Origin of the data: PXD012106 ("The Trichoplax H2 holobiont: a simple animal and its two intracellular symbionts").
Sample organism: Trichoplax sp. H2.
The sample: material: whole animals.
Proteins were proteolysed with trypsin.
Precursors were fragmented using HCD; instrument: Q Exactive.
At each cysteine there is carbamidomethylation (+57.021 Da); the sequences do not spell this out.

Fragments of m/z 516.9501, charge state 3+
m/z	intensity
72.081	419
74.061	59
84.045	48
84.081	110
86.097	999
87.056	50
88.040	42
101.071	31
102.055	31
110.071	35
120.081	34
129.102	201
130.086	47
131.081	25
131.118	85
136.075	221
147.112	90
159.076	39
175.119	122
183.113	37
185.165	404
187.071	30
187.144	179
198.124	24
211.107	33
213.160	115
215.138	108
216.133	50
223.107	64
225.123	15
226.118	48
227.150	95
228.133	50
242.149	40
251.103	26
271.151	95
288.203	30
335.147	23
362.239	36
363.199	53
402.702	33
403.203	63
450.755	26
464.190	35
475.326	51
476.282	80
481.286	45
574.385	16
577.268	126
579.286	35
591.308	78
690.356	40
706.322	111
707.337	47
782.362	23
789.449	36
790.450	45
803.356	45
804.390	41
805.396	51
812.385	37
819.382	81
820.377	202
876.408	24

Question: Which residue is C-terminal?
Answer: That is lysine (K).

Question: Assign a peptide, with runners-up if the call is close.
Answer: RNPITDDYVISKK (very strong)

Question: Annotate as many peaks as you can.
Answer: Imm-V 72.08, y1^2+ 74.06, Imm-K-17 84.08, Imm-L/I 86.10, Imm-N 87.06, Imm-D 88.04, y1-18 129.10, y1-17 130.09, Imm-Y 136.08, y1 147.11, b2 271.15, y3 362.24, y4 475.33, b4 481.29, y5 574.39, b7 812.39

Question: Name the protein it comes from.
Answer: non-specific serine/threonine protein kinase (TRIADDRAFT_56817, B3RWN3, Trichoplax adhaerens), residues 14 to 26.

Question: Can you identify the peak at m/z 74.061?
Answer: m/z 74.061 represents y1^2+, namely the last residue (K), charge 2+.

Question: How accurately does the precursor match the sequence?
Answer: Calculated m/z: 516.9509; error: -1.5 ppm.

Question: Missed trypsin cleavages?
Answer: 2 left uncut: after R1 and K12.